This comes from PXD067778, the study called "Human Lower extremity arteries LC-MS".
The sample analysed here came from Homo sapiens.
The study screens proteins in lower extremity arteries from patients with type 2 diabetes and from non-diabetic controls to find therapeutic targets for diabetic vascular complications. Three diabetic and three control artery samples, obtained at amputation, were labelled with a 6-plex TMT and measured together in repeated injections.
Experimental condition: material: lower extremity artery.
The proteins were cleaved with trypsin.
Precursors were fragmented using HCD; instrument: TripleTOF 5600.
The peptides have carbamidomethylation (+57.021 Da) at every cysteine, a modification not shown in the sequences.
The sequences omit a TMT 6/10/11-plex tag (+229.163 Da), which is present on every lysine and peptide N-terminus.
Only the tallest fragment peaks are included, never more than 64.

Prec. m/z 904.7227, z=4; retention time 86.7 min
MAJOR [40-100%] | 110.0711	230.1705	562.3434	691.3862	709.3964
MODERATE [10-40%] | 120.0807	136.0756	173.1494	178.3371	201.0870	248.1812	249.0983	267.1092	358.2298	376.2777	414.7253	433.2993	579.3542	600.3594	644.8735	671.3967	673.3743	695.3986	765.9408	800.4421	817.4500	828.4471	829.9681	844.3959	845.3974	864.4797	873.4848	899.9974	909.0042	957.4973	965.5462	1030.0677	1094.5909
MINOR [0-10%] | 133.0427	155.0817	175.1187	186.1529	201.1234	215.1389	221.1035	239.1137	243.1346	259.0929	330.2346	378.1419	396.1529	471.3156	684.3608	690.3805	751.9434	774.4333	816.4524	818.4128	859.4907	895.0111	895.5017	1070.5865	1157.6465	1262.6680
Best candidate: QLEAEKMELQSALEEAEASLEHEEGK 0.99
Chemical formula: C146[13C]12H258N35[15N]3O55S | Monoisotopic mass: 3614.8594 Da | Intensity explained: 78% | Bonds covered: 21 of 25 | From protein: Myosin-7 (MYH7, P12883) | Taxon: Homo sapiens | Measured neutral mass: 3614.862 Da
Peak assignments: y(1) 376.28, y(2) 433.30, y(3) 562.34, y(4) 691.39, y(5) 828.45, y(5)++ 414.73, y(6) 957.50, b(1) 358.23, b(2) 471.32, b(3) 600.36, b(4) 671.40, b(5) 800.44, b(6)++ 579.35, b(7)++ 644.87, b(8)++ 709.40, b(9)++ 765.94, b(10)++ 829.97, b(11)++ 873.48, b(12)++ 909.00, b(13)++ 965.55, b(14)++ 1030.07, b(15)++ 1094.59, y(4)-H2O 673.37, b(11)-H2O++ 864.48, b(12)-H2O++ 900.00, a(1) 330.23, EA internal 201.09, SL internal 201.12, LE-CO internal 215.14, EH-CO internal 239.11, LE internal 243.13, EH-H2O internal 249.10, EE internal 259.09, EH internal 267.11, EHE-H2O internal 378.14, EHE internal 396.15, H immonium 110.07, tag ion 230.17